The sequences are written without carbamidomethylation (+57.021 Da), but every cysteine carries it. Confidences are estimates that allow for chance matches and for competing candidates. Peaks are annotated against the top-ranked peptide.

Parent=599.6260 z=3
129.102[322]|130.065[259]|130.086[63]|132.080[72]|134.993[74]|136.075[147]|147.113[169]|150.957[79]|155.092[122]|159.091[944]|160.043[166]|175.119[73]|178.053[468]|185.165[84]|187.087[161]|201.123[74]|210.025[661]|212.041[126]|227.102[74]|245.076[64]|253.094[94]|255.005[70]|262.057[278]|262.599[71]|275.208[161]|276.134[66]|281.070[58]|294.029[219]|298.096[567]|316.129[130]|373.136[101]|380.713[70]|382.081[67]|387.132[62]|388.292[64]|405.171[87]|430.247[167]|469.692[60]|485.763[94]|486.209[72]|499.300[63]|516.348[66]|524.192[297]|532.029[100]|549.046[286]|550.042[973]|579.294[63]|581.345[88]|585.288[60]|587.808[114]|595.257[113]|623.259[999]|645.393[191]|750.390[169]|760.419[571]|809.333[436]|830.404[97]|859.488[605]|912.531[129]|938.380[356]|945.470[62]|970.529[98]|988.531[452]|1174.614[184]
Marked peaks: 147.113 (y1), 275.208 (y2), 388.292 (y3), 516.348 (y4), 645.393 (y5), 760.419 (y6), 380.713 (y6²⁺), 859.488 (y7), 430.247 (y7²⁺), 988.531 (y8), 1174.614 (y9), 587.808 (y9²⁺), 750.390 (y12²⁺), 830.404 (y13²⁺), 298.096 (b2), 524.192 (b4), 262.599 (b4²⁺), 623.259 (b5), 809.333 (b6), 405.171 (b6²⁺), 938.380 (b7), 469.692 (b7²⁺), 129.102 (y1-H2O), 130.086 (y1-NH3), 485.763 (y8-H2O²⁺), 579.294 (y9-NH3²⁺), 227.102 (PE internal), 245.076 (DE internal), 316.129 (WE internal), 373.136 (DEQ internal), 387.132 (CPE internal), 159.091 (immonium W)
Likeliest peptide: HCPEVWEVDEQIKK
Match probability: 99%
Alternative assignments: none found
Mods: only the fixed ones; Elemental formula: C79H121N21O25S; Precursor error: -0.1 ppm; Bonds covered: 12 of 13; Protein match: Zinc finger protein 568 (ZNF568, Q3ZCX4); Protein positions: 117-130; Precursor neutral mass: 1795.856 Da; Order not shown by the fragments: P3-E4

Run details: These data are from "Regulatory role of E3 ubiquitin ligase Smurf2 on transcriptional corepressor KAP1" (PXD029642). The sample comes from Homo sapiens. Sample conditions: strain: HEK293T; material: cells; genotype: FLAG-KAP1 overexpression. Peptides were produced with trypsin as the protease. Which instrument and fragmentation? Q Exactive and HCD.